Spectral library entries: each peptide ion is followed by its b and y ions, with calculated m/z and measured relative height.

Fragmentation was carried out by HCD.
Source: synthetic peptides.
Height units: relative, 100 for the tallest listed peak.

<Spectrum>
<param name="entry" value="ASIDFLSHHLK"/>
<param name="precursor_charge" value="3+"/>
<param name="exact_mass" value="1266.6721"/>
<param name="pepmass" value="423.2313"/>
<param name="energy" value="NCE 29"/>
<mz_values>147.113 159.076 260.197 311.177 367.719 397.256 441.253 498.767 534.315 555.309 598.825 621.347 734.431 881.499 996.526</mz_values>
<intensity_values>32 38 17 9 13 28 39 100 21 56 57 79 49 34 67</intensity_values>
<annotation>"y1+" "b2+" "y2+" "y5++" "y6++" "y3+" "y7++" "y8++" "y4+" "y9++" "y10++" "y5+" "y6+" "y7+" "y8+"</annotation>
</Spectrum>

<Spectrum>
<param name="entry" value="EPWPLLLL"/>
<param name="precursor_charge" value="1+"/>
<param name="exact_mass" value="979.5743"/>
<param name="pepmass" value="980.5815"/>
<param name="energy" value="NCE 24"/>
<mz_values>358.270 413.182 510.235 568.407 736.403 754.486 849.487 851.539</mz_values>
<intensity_values>2 7 3 100 57 33 64 3</intensity_values>
<annotation>"y3+" "b3+" "b4+" "y5+" "b6+" "y6+" "b7+" "y7+"</annotation>
</Spectrum>

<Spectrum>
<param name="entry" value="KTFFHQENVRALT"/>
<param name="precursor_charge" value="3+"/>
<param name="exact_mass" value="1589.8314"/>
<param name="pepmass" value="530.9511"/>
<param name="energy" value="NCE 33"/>
<mz_values>120.066 230.150 233.150 331.176 377.218 395.206 459.727 460.288 465.754 524.287 534.283 559.356 607.817 644.333 661.346 673.399 679.852 681.352 731.875 736.394 802.442 930.500 1067.559 1214.628</mz_values>
<intensity_values>18 3 3 8 3 7 3 12 1 6 63 10 33 9 19 30 6 40 100 8 52 50 17 4</intensity_values>
<annotation>"y1+" "b2+" "y2+" "b5++" "b3+" "b6++" "b7++" "y4+" "y8++" "b4+" "y9++" "y5+" "y10++" "b10++" "b5+" "y6+" "b11++" "y11++" "y12++" "b12++" "y7+" "y8+" "y9+" "y10+"</annotation>
</Spectrum>

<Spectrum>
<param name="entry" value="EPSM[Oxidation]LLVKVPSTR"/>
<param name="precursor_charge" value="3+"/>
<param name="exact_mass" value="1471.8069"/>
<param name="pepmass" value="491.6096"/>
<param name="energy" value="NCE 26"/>
<mz_values>175.119 182.103 230.629 276.167 280.164 344.211 363.199 393.745 450.287 460.251 506.829 559.320 580.347 599.331 623.863 672.389 687.415 786.483</mz_values>
<intensity_values>2 1 22 1 2 11 5 6 9 100 12 12 6 1 26 1 5 2</intensity_values>
<annotation>"y1+" "y3++" "y4++" "y2+" "y5++" "y6++" "y3+" "y7++" "y8++" "y4+" "y9++" "y5+" "y10++" "b11++" "y11++" "y12++" "y6+" "y7+"</annotation>
</Spectrum>

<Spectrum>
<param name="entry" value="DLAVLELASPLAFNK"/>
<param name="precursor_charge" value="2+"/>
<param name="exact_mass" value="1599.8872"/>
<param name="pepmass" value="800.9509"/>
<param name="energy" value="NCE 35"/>
<mz_values>147.113 229.118 261.156 300.155 399.224 408.224 479.261 512.308 545.301 641.350 689.398 776.430 847.467 960.551 1089.594 1202.678</mz_values>
<intensity_values>34 79 41 100 36 19 19 9 6 7 36 25 25 15 24 18</intensity_values>
<annotation>"y1+" "b2+" "y2+" "b3+" "b4+" "y3+" "y4+" "b5+" "y10++" "b6+" "y6+" "y7+" "y8+" "y9+" "y10+" "y11+"</annotation>
</Spectrum>

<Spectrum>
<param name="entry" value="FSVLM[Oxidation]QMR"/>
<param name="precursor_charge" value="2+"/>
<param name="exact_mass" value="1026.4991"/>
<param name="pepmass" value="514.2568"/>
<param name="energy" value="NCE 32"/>
<mz_values>175.119 235.108 306.159 334.176 347.672 397.207 434.218 440.723 581.253 694.337 793.406 880.438</mz_values>
<intensity_values>78 41 9 7 22 9 22 3 66 100 50 48</intensity_values>
<annotation>"y1+" "b2+" "y2+" "b3+" "y5++" "y6++" "y3+" "y7++" "y4+" "y5+" "y6+" "y7+"</annotation>
</Spectrum>

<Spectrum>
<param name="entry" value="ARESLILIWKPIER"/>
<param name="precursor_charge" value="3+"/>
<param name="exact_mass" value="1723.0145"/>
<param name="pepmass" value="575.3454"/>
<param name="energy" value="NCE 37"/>
<mz_values>175.119 257.653 304.162 321.700 335.698 414.740 417.246 444.220 514.298 527.824 541.821 557.304 642.393 654.395 670.388 783.472 828.473 896.556 941.557 1054.641 1082.636 1167.725 1210.731</mz_values>
<intensity_values>22 4 3 5 1 2 4 3 100 1 2 31 46 3 54 56 45 23 14 13 6 1 1</intensity_values>
<annotation>"y1+" "y4++" "y2+" "y5++" "b6++" "y6++" "y3+" "b4+" "y4+" "y8++" "b9++" "b5+" "y5+" "b11++" "b6+" "b7+" "y6+" "b8+" "y7+" "y8+" "b9+" "y9+" "b10+"</annotation>
</Spectrum>

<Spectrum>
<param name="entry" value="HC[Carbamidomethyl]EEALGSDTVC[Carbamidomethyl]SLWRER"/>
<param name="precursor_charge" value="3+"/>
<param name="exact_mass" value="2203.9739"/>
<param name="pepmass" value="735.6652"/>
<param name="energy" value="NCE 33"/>
<mz_values>175.119 298.097 304.162 423.733 427.139 503.748 553.282 556.182 603.806 627.219 646.342 661.320 704.836 733.346 740.303 789.888 797.325 825.407 846.458 884.357 889.928 954.449 999.384 1006.489 1034.465 1100.431 1199.500 1206.605</mz_values>
<intensity_values>27 42 5 2 4 3 1 7 58 10 3 6 3 27 6 24 3 33 3 2 38 72 5 4 100 3 1 4</intensity_values>
<annotation>"y1+" "b2+" "y2+" "y6++" "b3+" "y7++" "y8++" "b4+" "y9++" "b5+" "y4+" "y10++" "y11++" "y12++" "b6+" "y13++" "b7+" "y14++" "y6+" "b8+" "y15++" "y16++" "b9+" "y7+" "y17++" "b10+" "b11+" "y9+"</annotation>
</Spectrum>

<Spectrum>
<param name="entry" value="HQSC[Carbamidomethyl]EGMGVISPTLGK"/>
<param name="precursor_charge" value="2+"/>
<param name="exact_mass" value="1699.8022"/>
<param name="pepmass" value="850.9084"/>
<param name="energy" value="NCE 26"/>
<mz_values>147.113 204.134 266.125 317.218 353.157 418.266 493.695 513.187 515.319 593.753 602.351 642.230 699.252 715.435 782.379 830.292 871.525 887.313 986.382 1002.565 1059.587 1099.466 1186.498 1348.660 1384.598 1435.692 1497.682 1554.704 1563.750</mz_values>
<intensity_values>15 48 100 15 5 6 4 4 75 4 80 20 5 33 31 22 30 6 39 6 25 57 48 6 10 62 10 4 7</intensity_values>
<annotation>"y1+" "y2+" "b2+" "y3+" "b3+" "y4+" "b9++" "b4+" "y5+" "b11++" "y6+" "b5+" "b6+" "y7+" "y15++" "b7+" "y9+" "b8+" "b9+" "y10+" "y11+" "b10+" "b11+" "y13+" "b13+" "y14+" "b14+" "b15+" "y15+"</annotation>
</Spectrum>

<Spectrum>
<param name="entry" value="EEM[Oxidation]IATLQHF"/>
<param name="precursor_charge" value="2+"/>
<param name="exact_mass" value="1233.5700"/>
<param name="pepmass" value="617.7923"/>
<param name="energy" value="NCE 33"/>
<mz_values>166.086 259.092 303.145 406.128 431.204 488.750 544.288 645.336 716.373 829.457 976.492</mz_values>
<intensity_values>16 9 100 25 19 3 18 47 83 23 6</intensity_values>
<annotation>"y1+" "b2+" "y2+" "b3+" "y3+" "y8++" "y4+" "y5+" "y6+" "y7+" "y8+"</annotation>
</Spectrum>